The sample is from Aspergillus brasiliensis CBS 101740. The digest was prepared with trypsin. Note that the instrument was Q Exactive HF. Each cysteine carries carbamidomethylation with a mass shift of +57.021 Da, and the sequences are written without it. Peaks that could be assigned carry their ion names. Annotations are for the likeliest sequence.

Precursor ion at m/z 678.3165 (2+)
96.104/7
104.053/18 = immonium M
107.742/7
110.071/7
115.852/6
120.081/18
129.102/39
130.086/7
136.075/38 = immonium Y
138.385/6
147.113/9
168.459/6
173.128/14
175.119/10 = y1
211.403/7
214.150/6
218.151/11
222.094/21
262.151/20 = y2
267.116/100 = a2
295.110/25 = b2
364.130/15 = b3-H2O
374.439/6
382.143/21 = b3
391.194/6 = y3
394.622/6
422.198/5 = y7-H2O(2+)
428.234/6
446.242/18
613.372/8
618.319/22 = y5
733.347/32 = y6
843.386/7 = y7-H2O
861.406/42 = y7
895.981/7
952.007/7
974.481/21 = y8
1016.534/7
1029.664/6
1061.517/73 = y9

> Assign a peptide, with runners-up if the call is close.
MYSLQDNIESR, almost certain

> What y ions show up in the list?
y1, y2, y3, y5, y6, y7, y8 and y9.

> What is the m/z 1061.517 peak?
That's y9 at m/z 1061.517, in other words the last 9 residues (SLQDNIESR), charge 1+.